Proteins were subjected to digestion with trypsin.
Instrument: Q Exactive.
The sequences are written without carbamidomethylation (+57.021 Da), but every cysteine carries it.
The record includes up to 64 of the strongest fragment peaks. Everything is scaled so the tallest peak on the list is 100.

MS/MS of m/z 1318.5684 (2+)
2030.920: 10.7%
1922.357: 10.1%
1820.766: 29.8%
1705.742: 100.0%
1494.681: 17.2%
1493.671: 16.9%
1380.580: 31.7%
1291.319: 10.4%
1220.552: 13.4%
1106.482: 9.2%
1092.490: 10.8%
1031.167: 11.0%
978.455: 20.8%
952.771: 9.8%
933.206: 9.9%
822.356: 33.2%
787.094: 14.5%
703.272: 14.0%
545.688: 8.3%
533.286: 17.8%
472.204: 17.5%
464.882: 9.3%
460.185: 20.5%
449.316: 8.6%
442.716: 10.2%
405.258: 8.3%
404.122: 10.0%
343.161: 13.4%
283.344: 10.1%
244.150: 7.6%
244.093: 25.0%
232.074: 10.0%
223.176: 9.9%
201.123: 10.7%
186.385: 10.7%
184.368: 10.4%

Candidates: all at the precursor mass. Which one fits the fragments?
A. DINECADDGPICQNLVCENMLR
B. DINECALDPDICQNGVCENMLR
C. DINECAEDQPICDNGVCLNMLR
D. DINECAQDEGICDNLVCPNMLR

DINECALDPDICQNGVCENMLR (B). The b and y ion matches total 5 for A, 12 for B, 4 for C and 4 for D.

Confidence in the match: 99%
Marked peaks:
- y14+, 1705.742
- y6+, 822.356
- y11+, 1380.580
- y15+, 1820.766
- int(NE), 244.093
- y8+, 978.455
- int(CALD), 460.185
- y4+, 533.286
- b4+, 472.204
- y12+ 13C, 1494.681
- y12+, 1493.671
- b6+, 703.272
- b3+, 343.161
- y10+, 1220.552
- y9+, 1092.490
- a2+, 201.123
- int(NEC), 404.122
- int(CA), 232.074